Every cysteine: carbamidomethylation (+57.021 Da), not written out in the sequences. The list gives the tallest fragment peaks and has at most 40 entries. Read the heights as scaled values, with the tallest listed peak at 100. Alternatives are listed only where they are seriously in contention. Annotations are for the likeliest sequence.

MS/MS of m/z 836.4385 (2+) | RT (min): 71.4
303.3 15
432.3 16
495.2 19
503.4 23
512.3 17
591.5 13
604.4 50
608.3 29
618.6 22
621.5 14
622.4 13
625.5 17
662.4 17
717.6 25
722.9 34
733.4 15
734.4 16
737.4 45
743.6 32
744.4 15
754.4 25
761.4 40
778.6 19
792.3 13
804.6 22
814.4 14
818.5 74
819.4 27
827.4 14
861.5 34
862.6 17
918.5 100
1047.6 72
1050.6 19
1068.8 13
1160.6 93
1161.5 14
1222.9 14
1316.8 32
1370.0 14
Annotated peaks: y2 303.3, y3 432.3, b5-NH3 495.2, y4 503.4, b5 512.3, y5 604.4, b6-NH3 608.3, y12-H2O^2+ 621.5, b6 625.5, y6 717.6, y14^2+ 722.9, b7-NH3 737.4, b7 754.4, y7 804.6, precursor-H2O^2+ 827.4, y8 861.5, y8 isotope 862.6, y9 918.5, y10 1047.6, b11-H2O 1050.6, b11 1068.8, y11 1160.6, y11 isotope 1161.5, y13 1316.8
Match: NLQGVLEGGSLTAEQR 99%
Mods: none
Elemental formula: C69H118N22O26
Calculated mass: 1670.8588 Da
Precursor mass error: +2.2 ppm
Bonds covered: 12 of 15
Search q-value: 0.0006
Precursor neutral mass: 1670.862 Da
Residues whose order the peaks leave open: N1-L2, G4-V5, Q15-R16

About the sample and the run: The sample is from Myxococcus xanthus DK 1622. Sample conditions: strain: DK1622; material: colony cells from interaction zone; medium: CTT agar (1.5%); pairing: wild type with wild type (non-boundary); genotype: wild type. Proteins were proteolysed with trypsin. The fragmentation method was CID, and the measurements were made on LTQ Orbitrap Velos. MS2 resolution: low (0.5 m/z tolerance).